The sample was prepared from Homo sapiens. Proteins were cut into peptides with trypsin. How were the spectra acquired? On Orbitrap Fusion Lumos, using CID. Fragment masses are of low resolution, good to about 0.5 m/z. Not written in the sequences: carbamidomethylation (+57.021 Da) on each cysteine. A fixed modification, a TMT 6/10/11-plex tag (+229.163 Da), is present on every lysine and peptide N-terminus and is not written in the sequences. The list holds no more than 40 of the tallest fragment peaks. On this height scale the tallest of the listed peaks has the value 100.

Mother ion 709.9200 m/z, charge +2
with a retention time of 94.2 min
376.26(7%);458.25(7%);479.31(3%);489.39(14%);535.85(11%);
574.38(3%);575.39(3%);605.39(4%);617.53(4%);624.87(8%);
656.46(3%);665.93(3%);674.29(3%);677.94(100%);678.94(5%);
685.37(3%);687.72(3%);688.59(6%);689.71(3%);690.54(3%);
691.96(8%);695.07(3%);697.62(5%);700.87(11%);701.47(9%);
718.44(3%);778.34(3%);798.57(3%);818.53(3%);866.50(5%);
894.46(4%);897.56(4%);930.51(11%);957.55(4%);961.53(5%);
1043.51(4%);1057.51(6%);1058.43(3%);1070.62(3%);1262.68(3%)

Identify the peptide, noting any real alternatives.
LDM[Oxidation]IPDLK
Reliability: high, 99%

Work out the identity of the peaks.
{"y1": 376.26, "b2": 458.25, "y2": 489.39, "b3": 605.39, "precursor-H2O++": 700.87, "y4": 701.47, "b4": 718.44, "b6": 930.51, "y6": 961.53, "b7": 1043.51}

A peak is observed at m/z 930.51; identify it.
Ion: b6. m/z: 930.51. Corresponds to the first 6 residues (LDMIPD), charge 1+.